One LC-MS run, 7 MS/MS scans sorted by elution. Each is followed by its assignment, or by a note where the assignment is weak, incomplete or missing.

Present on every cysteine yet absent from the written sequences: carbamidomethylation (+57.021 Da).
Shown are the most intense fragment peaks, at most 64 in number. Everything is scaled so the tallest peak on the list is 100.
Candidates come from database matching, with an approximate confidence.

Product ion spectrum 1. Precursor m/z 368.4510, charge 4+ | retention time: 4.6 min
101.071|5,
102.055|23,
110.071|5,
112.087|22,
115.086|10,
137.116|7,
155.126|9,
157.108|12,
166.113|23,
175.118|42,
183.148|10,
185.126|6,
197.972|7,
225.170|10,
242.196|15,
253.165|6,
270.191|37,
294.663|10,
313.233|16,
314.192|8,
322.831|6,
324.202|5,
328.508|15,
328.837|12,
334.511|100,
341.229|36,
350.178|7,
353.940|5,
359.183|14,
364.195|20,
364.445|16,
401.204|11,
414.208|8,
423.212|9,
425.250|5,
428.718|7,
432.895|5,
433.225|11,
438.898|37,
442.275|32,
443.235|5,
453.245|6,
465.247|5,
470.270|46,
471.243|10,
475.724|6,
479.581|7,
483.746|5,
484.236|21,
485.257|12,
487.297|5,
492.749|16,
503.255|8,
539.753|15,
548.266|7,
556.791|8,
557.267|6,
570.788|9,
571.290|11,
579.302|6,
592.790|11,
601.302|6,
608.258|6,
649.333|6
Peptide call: RLAEQREQERR 99%
Monoisotopic mass: 1469.7811 Da
Matched intensity: 73%
Bonds covered: 8 of 10
Measured neutral mass: 1469.775 Da
Residues whose order the peaks leave open: Q5-R6, Q8-E9
Annotation: 101.071 -> imm(Q), 102.055 -> imm(E), 112.087 -> imm(R-NH3), 157.108 -> y1-H2O, 166.113 -> y2 2+, 175.118 -> y1, 185.126 -> internal LA, 242.196 -> a2, 253.165 -> b2-NH3, 270.191 -> b2, 294.663 -> y4 2+, 313.233 -> a3, 314.192 -> y2-NH3, 324.202 -> b3-NH3, 334.511 -> y7 3+, 341.229 -> b3, 350.178 -> y5-H2O 2+, 359.183 -> y5 2+, 364.195 -> prec-NH3 4+, 364.445 -> prec-NH3 4+ isotope, 401.204 -> y9 3+, 414.208 -> internal EQR, 428.718 -> y6-NH3 2+, 432.895 -> b10 3+, 438.898 -> y10 3+, 442.275 -> a4, 443.235 -> y3-NH3, 453.245 -> b4-NH3, 470.270 -> b4, 492.749 -> y7-NH3 2+, 557.267 -> y8-NH3 2+, 570.788 -> b9 2+, 571.290 -> y4-NH3, 592.790 -> y9-NH3 2+, 601.302 -> y9 2+, 649.333 -> y10-NH3 2+

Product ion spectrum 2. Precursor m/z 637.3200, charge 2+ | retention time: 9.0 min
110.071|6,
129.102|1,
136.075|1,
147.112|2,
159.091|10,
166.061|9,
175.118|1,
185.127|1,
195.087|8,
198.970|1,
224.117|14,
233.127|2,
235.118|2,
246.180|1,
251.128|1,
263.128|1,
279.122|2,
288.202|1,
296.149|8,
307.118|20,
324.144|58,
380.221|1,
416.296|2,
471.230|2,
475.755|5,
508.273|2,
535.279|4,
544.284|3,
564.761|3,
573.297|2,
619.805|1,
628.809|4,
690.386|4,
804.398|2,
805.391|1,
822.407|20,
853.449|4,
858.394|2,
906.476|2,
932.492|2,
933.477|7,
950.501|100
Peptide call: WHPYTNTARK 99%
Monoisotopic mass: 1272.6364 Da
Matched intensity: 68%
Bonds covered: 5 of 9
Measured neutral mass: 1272.625 Da
Residues whose order the peaks leave open: T5-R9
Annotation: 110.071 -> imm(H), 129.102 -> y1-H2O, 136.075 -> imm(Y), 147.112 -> y1, 159.091 -> imm(W), 235.118 -> internal HP, 296.149 -> a2, 324.144 -> b2, 475.755 -> y8 2+, 535.279 -> y9-H2O 2+, 544.284 -> y9 2+, 628.809 -> prec-NH3 2+, 690.386 -> y6, 853.449 -> y7, 932.492 -> y8-H2O, 933.477 -> y8-NH3, 950.501 -> y8

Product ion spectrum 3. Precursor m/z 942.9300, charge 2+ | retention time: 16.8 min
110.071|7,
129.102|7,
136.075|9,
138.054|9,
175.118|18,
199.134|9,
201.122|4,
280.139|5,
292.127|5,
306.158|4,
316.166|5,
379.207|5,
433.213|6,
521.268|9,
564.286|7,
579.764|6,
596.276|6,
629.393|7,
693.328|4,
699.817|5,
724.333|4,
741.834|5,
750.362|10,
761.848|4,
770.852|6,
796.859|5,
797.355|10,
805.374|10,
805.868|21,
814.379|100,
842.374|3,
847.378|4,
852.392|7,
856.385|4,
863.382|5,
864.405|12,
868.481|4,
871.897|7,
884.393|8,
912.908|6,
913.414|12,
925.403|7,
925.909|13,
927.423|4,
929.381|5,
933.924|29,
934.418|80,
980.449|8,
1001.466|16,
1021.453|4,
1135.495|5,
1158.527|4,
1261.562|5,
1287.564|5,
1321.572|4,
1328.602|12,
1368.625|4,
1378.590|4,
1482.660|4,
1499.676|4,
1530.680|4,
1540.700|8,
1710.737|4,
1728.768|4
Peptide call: AADQNGGGGRHNWGQGFR 99%
Monoisotopic mass: 1883.8524 Da
Matched intensity: 59%
Bonds covered: 10 of 17
Measured neutral mass: 1883.845 Da
Residues whose order the peaks leave open: Q4-N5, G6-R10, G16-F17
Annotation: 110.071 -> imm(H), 175.118 -> y1, 379.207 -> y3, 564.286 -> y5, 693.328 -> y13 2+, 741.834 -> y14-NH3 2+, 750.362 -> y6, 805.868 -> y15-NH3 2+, 814.379 -> y15 2+, 847.378 -> y7-NH3, 863.382 -> y16-NH3 2+, 864.405 -> y7, 871.897 -> y16 2+, 884.393 -> b10, 933.924 -> prec-H2O 2+, 934.418 -> prec-NH3 2+, 1001.466 -> y8, 1021.453 -> b11, 1135.495 -> b12, 1321.572 -> b13, 1368.625 -> y13-NH3, 1378.590 -> b14, 1482.660 -> y14-NH3, 1710.737 -> b17

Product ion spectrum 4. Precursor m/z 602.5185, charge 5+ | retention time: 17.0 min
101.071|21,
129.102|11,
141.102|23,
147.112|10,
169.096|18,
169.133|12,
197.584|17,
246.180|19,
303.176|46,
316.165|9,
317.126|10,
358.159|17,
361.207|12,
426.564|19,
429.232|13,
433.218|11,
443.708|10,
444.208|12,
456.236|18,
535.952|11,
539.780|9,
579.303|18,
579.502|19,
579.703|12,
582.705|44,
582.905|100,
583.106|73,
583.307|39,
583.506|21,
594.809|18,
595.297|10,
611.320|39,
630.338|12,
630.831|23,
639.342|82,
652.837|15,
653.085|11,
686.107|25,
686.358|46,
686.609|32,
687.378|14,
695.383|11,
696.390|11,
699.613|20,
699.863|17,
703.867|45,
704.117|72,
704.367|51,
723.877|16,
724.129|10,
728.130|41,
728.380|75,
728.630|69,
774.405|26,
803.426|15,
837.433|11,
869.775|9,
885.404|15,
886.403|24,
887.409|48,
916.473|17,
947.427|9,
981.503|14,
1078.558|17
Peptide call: VPASQPRPESKPESQIPPQRPQRDQR 60%; or other 40%
Measured neutral mass: 3007.556 Da
Annotation: 101.071 -> imm(Q), 169.133 -> a2, 303.176 -> y2, 426.564 -> y10 3+, 535.952 -> y13 3+, 582.705 -> y25 5+, 582.905 -> y25 5+ isotope, 583.106 -> y25 5+ 2nd isotope, 583.307 -> y25 5+ 3rd isotope, 611.320 -> y15 3+, 630.338 -> y10-H2O 2+, 630.831 -> y10-NH3 2+, 639.342 -> y10 2+, 803.426 -> y13 2+, 916.473 -> y15 2+

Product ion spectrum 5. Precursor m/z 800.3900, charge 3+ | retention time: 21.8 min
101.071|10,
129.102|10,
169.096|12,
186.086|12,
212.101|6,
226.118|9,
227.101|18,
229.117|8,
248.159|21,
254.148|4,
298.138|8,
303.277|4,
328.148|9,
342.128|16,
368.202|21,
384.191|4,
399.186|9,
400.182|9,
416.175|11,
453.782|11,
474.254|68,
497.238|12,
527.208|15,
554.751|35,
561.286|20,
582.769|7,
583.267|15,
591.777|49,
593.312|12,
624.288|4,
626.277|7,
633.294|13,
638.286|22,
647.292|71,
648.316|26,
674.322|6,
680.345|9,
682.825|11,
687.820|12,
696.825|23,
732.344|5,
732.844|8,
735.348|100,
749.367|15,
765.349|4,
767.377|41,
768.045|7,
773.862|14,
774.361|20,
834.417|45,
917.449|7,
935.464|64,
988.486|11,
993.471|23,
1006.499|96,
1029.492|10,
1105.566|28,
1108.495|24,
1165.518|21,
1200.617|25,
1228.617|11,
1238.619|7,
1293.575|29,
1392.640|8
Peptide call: PNRPQSSPEDGQVATVSSSPETK selected as M+1 90%
Monoisotopic mass: 2397.1408 Da
Matched intensity: 83%
Bonds covered: 17 of 22
Measured neutral mass: 2398.148 Da (M+1 peak)
Residues whose order the peaks leave open: P1-N2, P4-Q5, P8-E9, P20-E21, T22-K23
Annotation: 101.071 -> imm(Q), 129.102 -> y1-H2O, 186.086 -> internal GQ, 212.101 -> b2, 226.118 -> internal PQ, 227.101 -> internal PE, 229.117 -> y4-NH3 2+, 248.159 -> y2, 328.148 -> internal PET, 342.128 -> internal PED, 368.202 -> b3, 384.191 -> b7 2+, 400.182 -> internal PQSS, 474.254 -> y4, 497.238 -> b9 2+, 527.208 -> internal PEDGQ, 554.751 -> b10 2+, 561.286 -> y5, 583.267 -> b11 2+, 593.312 -> b5, 626.277 -> internal PQSSPE, 638.286 -> b12-H2O 2+, 647.292 -> b12 2+, 648.316 -> y6, 680.345 -> b6, 687.820 -> b13-H2O 2+, 696.825 -> b13 2+, 732.344 -> b14 2+, 732.844 -> b14 2+ isotope, 735.348 -> y7, 749.367 -> b7-H2O, 767.377 -> b7, 773.862 -> b15-H2O 2+, 774.361 -> b15-NH3 2+, 834.417 -> y8, 917.449 -> y9-H2O, 935.464 -> y9, 988.486 -> y10-H2O, 993.471 -> b9, 1006.499 -> y10, 1105.566 -> y11, 1108.495 -> b10, 1165.518 -> b11, 1293.575 -> b12, 1392.640 -> b13

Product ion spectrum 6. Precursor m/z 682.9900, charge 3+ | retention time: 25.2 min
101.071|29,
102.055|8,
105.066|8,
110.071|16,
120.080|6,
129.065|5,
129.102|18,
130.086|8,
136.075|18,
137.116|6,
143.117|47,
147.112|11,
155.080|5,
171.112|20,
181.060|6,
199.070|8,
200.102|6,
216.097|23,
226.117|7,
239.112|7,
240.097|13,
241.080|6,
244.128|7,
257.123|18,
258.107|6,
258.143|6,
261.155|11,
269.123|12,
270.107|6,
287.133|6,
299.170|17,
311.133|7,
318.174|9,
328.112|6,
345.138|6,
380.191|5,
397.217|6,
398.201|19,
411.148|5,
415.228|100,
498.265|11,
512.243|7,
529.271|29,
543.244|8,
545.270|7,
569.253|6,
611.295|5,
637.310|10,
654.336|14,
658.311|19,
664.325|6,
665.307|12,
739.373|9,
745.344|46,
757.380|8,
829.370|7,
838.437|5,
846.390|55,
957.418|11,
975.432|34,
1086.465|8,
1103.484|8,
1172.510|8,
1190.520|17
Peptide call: GIQQATTGVSQETSENPGNK selected as M+1 90%
Monoisotopic mass: 2044.9661 Da
Matched intensity: 79%
Bonds covered: 15 of 19
Measured neutral mass: 2045.948 Da (M+1 peak)
Residues whose order the peaks leave open: G1-I2, Q4-A5, T6-G8
Annotation: 101.071 -> imm(Q), 102.055 -> imm(E), 129.102 -> y1-H2O, 130.086 -> y1-NH3, 143.117 -> a2, 147.112 -> y1, 155.080 -> internal PG, 171.112 -> b2, 200.102 -> internal QA, 216.097 -> internal SQ, 240.097 -> internal QE-H2O, 244.128 -> y2-NH3, 257.123 -> internal QQ, 258.107 -> internal QE, 258.143 -> internal TGV, 261.155 -> y2, 269.123 -> internal NPG, 299.170 -> b3, 318.174 -> y3, 345.138 -> internal SQE, 397.217 -> y4-H2O, 398.201 -> y4-NH3, 415.228 -> y4, 498.265 -> b5, 512.243 -> y5-NH3, 529.271 -> y5, 543.244 -> y10-H2O 2+, 658.311 -> y6, 739.373 -> b8-H2O, 745.344 -> y7, 757.380 -> b8, 829.370 -> y8-NH3, 838.437 -> b9-H2O, 846.390 -> y8, 957.418 -> y9-H2O, 975.432 -> y9, 1086.465 -> y10-NH3, 1103.484 -> y10, 1172.510 -> y11-H2O, 1190.520 -> y11

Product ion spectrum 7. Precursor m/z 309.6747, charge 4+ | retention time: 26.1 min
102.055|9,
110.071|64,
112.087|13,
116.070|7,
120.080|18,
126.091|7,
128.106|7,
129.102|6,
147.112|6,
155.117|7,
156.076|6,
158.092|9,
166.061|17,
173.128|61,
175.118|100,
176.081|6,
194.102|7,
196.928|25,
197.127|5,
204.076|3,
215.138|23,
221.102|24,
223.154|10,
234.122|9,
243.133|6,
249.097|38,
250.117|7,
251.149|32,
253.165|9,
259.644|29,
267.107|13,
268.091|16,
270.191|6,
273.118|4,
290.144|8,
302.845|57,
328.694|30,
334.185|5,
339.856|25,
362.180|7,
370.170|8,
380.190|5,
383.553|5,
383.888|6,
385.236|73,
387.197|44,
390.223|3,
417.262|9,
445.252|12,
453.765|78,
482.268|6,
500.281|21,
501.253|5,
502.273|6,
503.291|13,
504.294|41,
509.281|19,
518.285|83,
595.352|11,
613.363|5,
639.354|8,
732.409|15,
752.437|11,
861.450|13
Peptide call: SLEHLRLPDR 99%
Monoisotopic mass: 1234.6782 Da
Matched intensity: 71%
Bonds covered: 9 of 9
Measured neutral mass: 1234.670 Da
Residues whose order the peaks leave open: none
Annotation: 102.055 -> imm(E), 110.071 -> imm(H), 112.087 -> imm(R-NH3), 158.092 -> y1-NH3, 173.128 -> a2, 175.118 -> y1, 194.102 -> y3 2+, 215.138 -> internal LE-CO, 223.154 -> internal HL-CO, 243.133 -> internal LE, 249.097 -> internal EH-H2O, 251.149 -> internal HL, 267.107 -> internal EH, 270.191 -> internal LR, 273.118 -> y2-NH3, 290.144 -> y2, 302.845 -> y7 3+, 328.694 -> y5 2+, 362.180 -> internal LEH-H2O, 370.170 -> y3-NH3, 380.190 -> internal LEH, 383.553 -> y9 3+, 383.888 -> y9 3+ isotope, 385.236 -> y6 2+, 387.197 -> y3, 445.252 -> y7-NH3 2+, 453.765 -> y7 2+, 482.268 -> y4-H2O, 500.281 -> y4, 509.281 -> y8-H2O 2+, 518.285 -> y8 2+, 639.354 -> y5-NH3, 752.437 -> y6-NH3

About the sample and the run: The sample was prepared from Homo sapiens. Sample conditions: strain: HEK293; material: cells; extract: total proteome; method: SILAC labelling; fraction: 10. Digestion: trypsin. The fragmentation method was HCD.